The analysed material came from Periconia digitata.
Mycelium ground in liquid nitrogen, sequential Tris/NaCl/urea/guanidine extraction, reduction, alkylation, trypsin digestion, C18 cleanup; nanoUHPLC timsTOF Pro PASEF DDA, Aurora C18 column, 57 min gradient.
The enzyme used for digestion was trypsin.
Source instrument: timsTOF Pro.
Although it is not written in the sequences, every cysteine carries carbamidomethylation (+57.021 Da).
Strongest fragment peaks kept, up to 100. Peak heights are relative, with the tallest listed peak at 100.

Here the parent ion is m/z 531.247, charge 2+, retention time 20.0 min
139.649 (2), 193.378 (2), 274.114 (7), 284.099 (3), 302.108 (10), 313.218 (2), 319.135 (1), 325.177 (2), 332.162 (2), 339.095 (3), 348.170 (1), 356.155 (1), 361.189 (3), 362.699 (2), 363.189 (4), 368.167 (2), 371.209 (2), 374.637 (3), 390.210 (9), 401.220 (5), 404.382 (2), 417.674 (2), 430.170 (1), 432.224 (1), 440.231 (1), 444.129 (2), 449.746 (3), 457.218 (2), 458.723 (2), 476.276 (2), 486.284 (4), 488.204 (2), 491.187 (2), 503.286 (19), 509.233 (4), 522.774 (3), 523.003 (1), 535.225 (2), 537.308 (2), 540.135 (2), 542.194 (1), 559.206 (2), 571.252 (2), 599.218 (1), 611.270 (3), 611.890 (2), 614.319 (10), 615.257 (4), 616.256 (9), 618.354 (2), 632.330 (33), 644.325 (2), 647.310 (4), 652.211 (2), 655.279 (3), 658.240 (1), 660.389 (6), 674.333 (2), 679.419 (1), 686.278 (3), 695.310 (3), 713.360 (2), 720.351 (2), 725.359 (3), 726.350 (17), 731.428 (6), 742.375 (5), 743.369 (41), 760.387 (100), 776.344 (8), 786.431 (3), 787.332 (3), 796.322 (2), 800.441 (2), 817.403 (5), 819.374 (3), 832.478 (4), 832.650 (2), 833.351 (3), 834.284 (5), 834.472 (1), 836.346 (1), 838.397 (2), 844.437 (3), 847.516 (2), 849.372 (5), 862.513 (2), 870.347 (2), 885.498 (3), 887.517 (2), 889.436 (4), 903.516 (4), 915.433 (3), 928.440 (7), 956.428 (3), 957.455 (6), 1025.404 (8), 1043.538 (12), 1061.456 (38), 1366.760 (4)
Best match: DWQELSQR
Confidence: 95%
Mods: none
Chemical formula: C45H68N14O16
Theoretical neutral mass: 1060.4938 Da
Backbone bonds with an ion: 4 of 7
Source protein: Glutamate synthase [NADH] (PDIGIT_LOCUS4190, A0A9W4UBD5)
Residues: 1649-1656
Observed mass: 1060.479 Da
Order not shown by the fragments: D1-W2, S6-R8
Annotated peaks: 390.21 -> y3; 503.29 -> y4; 632.33 -> y5; 760.39 -> y6; 302.11 -> b2; 430.17 -> b3; 559.21 -> b4; 614.32 -> y5-H2O; 742.38 -> y6-H2O; 743.37 -> y6-NH3; 928.44 -> y7-H2O; 284.10 -> b2-H2O; 542.19 -> b4-NH3; 655.28 -> b5-NH3; 870.35 -> b7-NH3; 274.11 -> a2